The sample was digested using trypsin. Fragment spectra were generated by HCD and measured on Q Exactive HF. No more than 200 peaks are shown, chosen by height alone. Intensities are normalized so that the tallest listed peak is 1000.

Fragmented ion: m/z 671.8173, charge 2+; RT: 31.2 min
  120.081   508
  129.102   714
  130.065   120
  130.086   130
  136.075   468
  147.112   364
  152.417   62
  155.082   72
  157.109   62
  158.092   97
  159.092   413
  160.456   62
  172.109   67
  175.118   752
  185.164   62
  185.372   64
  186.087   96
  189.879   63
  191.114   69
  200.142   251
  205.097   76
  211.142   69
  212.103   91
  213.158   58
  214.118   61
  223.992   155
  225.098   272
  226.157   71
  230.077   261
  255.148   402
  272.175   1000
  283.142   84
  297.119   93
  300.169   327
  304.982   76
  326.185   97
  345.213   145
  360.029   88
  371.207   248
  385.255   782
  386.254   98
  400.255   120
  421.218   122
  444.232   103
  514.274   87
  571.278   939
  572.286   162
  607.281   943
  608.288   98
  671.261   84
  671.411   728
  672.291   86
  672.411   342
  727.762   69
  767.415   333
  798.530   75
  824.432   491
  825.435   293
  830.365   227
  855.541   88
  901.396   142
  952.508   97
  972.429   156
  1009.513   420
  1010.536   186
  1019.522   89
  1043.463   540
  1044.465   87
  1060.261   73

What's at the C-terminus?
R, that is, arginine.

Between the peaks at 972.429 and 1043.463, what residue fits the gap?
Gap 71.034: alanine (A), residue mass 71.037.

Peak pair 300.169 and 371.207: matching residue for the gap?
The gap comes to 71.038. The residue that fits is alanine (A), residue mass 71.037.

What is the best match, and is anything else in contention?
1. WLAAASGN[Deamidated]HC[Carbamidomethyl]VR | near certain, 98%

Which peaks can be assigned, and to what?
  272.18 a2
  571.28 y4
  175.12 y1
  1043.46 y10
  159.09 Imm-W
  300.17 b2
  371.21 b3
  830.37 y7
  572.29 y4+i
  972.43 y9
  901.40 y8
  158.09 y1-NH3
  1044.47 y10+i
  157.11 y1-H2O
  214.12 internal AAA

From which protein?
Midasin (Mdn1, A2ANY6), residues 1092 to 1103.

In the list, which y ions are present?
y1, y4, y7, y8, y9 and y10.

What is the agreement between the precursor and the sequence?
Theory gives m/z 671.8197; the error is then -3.5 ppm.

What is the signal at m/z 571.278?
m/z 571.278 corresponds to y4, i.e. the last 4 residues (HCVR), charge 1+.